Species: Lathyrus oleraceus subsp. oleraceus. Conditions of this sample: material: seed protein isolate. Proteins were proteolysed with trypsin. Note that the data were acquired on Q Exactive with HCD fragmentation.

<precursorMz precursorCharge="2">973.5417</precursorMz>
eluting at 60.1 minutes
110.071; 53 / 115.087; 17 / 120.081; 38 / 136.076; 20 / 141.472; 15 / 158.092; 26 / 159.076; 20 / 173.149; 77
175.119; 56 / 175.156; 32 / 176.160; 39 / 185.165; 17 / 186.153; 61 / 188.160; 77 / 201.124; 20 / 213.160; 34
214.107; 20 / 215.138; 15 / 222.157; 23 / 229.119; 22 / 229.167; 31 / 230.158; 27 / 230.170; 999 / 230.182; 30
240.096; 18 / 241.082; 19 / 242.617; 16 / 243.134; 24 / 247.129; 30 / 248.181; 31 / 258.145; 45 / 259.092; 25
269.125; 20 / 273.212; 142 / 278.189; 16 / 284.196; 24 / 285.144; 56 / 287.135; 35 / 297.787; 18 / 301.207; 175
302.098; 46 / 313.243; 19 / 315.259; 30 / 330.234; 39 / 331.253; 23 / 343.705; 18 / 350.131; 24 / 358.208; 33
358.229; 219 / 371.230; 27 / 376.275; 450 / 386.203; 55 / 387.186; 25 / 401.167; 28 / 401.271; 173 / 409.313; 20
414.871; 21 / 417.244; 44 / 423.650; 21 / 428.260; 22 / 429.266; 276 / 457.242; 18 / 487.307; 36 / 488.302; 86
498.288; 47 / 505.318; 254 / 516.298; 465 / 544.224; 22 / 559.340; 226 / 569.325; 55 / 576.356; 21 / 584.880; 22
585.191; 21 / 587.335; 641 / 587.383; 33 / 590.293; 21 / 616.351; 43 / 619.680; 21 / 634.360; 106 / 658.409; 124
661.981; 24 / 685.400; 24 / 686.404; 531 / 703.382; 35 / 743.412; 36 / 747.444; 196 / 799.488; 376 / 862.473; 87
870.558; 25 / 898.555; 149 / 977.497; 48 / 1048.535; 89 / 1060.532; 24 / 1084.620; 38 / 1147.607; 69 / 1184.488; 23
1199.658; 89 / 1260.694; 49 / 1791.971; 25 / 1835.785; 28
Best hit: (tmt)-AGASAVLVADDIEEK(tmt) (very likely, 90%)
Mods: a TMT 6/10/11-plex tag on the N-terminus and a TMT 6/10/11-plex tag on K15 | Chemical formula: C79[13C]8H146N18[15N]2O29 | Precursor mass error: -4.4 ppm | Explained intensity: 81% | Bond coverage: 14 of 14 | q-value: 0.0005 | Species: Pisum sativum | Measured neutral mass: 1945.069 Da
Peak assignments: internal AS (159.076) | internal VL-CO (185.165) | internal DI-CO (201.124) | internal VL (213.160) | internal IE-CO (215.138) | internal DI (229.119) | cleaved tag (230.170) | internal EE-H2O (241.082) | internal IE (243.134) | internal SAV (258.145) | internal EE (259.092) | a1 (273.212) | internal AVL (284.196) | internal GASA (287.135) | b1 (301.207) | internal ADD (302.098) | a2 (330.234) | b2 (358.229) | internal SAVL (371.230) | y1 (376.275) | internal VADD (401.167) | a3 (401.271) | b3 (429.266) | y2-H2O (487.307) | a4 (488.302) | b4-H2O (498.288) | y2 (505.318) | b4 (516.298) | a5 (559.340) | b5-H2O (569.325) | b5 (587.335) | y3-H2O (616.351) | y3 (634.360) | a6 (658.409) | b6 (686.404) | y4 (747.444) | b7 (799.488) | y5 (862.473) | a8 (870.558) | b8 (898.555) | y6 (977.497) | y7 (1048.535) | b10 (1084.620) | y8 (1147.607) | b11 (1199.658) | y9 (1260.694)